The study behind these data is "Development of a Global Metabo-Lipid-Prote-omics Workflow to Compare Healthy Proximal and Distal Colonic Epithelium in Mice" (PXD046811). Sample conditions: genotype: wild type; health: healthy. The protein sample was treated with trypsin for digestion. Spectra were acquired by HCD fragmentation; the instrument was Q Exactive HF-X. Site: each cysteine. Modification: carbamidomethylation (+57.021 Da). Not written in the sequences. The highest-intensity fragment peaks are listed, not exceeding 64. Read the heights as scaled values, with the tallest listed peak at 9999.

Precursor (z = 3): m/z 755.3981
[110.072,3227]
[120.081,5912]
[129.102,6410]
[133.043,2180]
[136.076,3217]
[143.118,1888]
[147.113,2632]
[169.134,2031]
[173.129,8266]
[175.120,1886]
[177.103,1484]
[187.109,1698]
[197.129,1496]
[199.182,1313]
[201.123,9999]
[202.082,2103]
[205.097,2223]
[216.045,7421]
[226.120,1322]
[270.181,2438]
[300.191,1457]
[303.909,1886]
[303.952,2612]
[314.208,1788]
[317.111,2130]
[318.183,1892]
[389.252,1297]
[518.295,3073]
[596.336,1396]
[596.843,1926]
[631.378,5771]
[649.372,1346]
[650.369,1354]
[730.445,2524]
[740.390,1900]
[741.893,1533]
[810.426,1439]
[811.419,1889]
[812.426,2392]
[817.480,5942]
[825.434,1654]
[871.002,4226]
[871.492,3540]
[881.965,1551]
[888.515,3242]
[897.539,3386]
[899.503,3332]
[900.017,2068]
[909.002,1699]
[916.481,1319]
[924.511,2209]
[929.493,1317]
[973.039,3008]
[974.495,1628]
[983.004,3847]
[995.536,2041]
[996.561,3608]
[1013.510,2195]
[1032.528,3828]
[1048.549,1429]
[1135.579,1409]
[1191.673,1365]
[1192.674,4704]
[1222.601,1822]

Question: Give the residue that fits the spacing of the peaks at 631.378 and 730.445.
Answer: Observed 99.067, residue mass 99.068, matched to valine (V).

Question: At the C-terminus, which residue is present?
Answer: Residue: arginine (R).

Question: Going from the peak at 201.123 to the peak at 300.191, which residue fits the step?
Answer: The distance between the peaks is 99.068, which fits the residue mass of valine (V), 99.068.

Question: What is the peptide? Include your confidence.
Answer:
1) SLVSDIGKELSSCASVLELTR [confident]

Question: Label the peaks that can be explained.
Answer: {"133.043": "imm C(cam)", "173.129": "a2", "175.120": "y1", "201.123": "b2", "300.191": "b3", "389.252": "y3", "518.295": "y4", "631.378": "y5", "730.445": "y6", "817.480": "y7", "825.434": "y15^2", "871.492": "y8-NH3", "881.965": "y16^2", "888.515": "y8", "929.493": "b9", "974.495": "y18-NH3^2", "983.004": "y18^2", "1032.528": "y19^2", "1048.549": "y9", "1135.579": "y10", "1222.601": "y11"}

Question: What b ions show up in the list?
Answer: b2, b3 and b9.

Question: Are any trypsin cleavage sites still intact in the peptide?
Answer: 1, C-terminal to K8.

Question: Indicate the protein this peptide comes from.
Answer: Pseudouridylate synthase TRUB1 (Trub1, Q8C0D0), residues 245 to 265.